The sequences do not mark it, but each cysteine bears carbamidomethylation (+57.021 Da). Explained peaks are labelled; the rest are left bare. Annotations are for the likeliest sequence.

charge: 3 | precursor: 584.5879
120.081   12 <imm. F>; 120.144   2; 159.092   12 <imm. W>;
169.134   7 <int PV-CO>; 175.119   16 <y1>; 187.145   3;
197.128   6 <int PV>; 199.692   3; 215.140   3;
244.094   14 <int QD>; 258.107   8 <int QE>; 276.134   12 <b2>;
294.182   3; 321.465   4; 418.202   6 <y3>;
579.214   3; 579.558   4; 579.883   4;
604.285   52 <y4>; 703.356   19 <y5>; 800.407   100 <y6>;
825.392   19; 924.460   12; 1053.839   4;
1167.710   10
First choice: FQEDDSETPVWQDR (90%)
PTMs: none
Elemental formula: C75H106N20O29
Theoretical neutral mass: 1750.7435 Da
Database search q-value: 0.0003
Order not shown by the fragments: F1-Q2, E3-T8, Q12-D13

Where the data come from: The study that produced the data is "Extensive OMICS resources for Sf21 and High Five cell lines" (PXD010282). The study's record names Spodoptera frugiperda and Trichoplusia ni. Recorded for this sample: strain: High Five; material: cells; extract: tryptic peptides, high pH reversed-phase prefractionated; method: MaxQuant Andromeda peak list, HCD FTMS. The sample was digested using trypsin. Charge deconvolution was applied to those fragments whose charge was readable.